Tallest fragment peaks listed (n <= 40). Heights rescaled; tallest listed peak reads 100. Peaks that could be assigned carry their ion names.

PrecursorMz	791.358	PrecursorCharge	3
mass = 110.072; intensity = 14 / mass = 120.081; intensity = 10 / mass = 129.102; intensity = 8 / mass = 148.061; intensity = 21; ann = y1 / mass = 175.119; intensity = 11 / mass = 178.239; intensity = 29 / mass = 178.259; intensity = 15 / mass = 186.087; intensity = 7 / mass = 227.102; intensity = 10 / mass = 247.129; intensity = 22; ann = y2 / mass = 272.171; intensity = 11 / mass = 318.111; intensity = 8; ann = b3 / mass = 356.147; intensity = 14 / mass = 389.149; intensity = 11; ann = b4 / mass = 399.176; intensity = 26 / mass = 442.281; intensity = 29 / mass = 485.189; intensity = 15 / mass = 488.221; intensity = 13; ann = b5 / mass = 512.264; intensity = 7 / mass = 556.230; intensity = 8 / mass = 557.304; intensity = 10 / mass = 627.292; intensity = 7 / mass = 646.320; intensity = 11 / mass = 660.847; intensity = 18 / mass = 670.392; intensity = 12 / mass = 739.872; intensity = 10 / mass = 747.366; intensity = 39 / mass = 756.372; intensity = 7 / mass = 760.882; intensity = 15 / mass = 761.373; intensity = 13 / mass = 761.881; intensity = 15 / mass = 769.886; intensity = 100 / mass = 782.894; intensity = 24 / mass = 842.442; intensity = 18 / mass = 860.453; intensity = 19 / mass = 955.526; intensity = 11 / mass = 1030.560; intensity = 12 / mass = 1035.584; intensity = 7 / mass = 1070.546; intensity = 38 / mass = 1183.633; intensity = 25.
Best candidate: MADAVIEGQQGQDQPEEEAVVE
ID confidence: 0.60
Observed mass: 2371.052 Da

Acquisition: The sample analysed here came from Moorella thermoacetica ATCC 39073. Sample conditions: strain: ATCC 39073. Proteolysis: trypsin. Run on Orbitrap Fusion Lumos, fragmented with HCD.